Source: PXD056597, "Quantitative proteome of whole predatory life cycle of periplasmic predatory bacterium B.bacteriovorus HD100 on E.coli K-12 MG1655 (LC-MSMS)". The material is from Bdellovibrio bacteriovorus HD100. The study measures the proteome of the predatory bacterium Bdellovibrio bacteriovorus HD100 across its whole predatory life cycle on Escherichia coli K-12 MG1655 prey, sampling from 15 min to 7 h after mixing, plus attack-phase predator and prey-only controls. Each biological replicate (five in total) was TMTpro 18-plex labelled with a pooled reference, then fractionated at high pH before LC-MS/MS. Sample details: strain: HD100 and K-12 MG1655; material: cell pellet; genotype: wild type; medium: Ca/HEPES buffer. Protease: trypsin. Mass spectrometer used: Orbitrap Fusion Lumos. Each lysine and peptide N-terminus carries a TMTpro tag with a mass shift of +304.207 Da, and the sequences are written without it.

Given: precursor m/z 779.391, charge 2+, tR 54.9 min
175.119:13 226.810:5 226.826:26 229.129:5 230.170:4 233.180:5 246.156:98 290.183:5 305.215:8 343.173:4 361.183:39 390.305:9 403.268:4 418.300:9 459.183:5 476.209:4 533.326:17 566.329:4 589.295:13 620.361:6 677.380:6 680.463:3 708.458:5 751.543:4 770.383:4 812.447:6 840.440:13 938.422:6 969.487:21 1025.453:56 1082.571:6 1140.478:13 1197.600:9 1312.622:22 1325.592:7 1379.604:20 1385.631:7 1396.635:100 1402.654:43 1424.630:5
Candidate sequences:
  LDSGYEIDDAR (almost certain, 99%)
Calculated mass: 1556.7643 Da | Share of listed intensity explained: 61% | Bond coverage: 10 of 10 | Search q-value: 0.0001 | Species: Bdellovibrio bacteriovorus | Precursor neutral mass: 1556.767 Da | Order taken from the database: none
Interpreted peaks:
175.119 13 y1
226.810 5 none
226.826 26 none
229.129 5 y2-NH3
230.170 4 none
233.180 5 none
246.156 98 y2
290.183 5 none
305.215 8 whole tag
343.173 4 y3-H2O
361.183 39 y3
390.305 9 a1
403.268 4 none
418.300 9 b1
459.183 5 y4-NH3
476.209 4 y4
533.326 17 b2
566.329 4 none
589.295 13 y5
620.361 6 b3
677.380 6 b4
680.463 3 none
708.458 5 none
751.543 4 none
770.383 4 precursor-H2O 2+
812.447 6 a5
840.440 13 b5
938.422 6 y8
969.487 21 b6
1025.453 56 y9
1082.571 6 b7
1140.478 13 y10
1197.600 9 b8
1312.622 22 b9
1325.592 7 none
1379.604 20 none
1385.631 7 none
1396.635 100 none
1402.654 43 none
1424.630 5 none